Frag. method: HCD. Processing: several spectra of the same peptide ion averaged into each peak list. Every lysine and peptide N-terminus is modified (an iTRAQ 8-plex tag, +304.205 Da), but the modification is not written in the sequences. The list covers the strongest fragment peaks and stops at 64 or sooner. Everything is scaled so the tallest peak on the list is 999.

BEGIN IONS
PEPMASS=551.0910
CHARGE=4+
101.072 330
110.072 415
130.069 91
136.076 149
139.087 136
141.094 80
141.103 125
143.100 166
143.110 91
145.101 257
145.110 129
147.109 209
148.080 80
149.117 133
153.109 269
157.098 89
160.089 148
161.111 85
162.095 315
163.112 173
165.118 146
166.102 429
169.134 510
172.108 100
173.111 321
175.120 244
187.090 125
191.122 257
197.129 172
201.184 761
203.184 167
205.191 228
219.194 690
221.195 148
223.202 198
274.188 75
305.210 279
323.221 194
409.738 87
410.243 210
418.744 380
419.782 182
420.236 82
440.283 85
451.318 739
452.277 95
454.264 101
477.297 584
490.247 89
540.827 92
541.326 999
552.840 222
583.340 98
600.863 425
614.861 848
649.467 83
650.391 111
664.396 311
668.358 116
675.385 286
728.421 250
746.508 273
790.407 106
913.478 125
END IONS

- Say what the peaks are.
  451.318 -> y1 | 746.508 -> y4 | 419.782 -> b2++ | 477.297 -> b3++ | 541.326 -> b4++ | 614.861 -> b5++ | 664.396 -> b6++ | 728.421 -> b7++ | 101.072 -> imm(Q) | 305.210 -> tag ion

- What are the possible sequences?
    TKDQFVQPVVK (99%)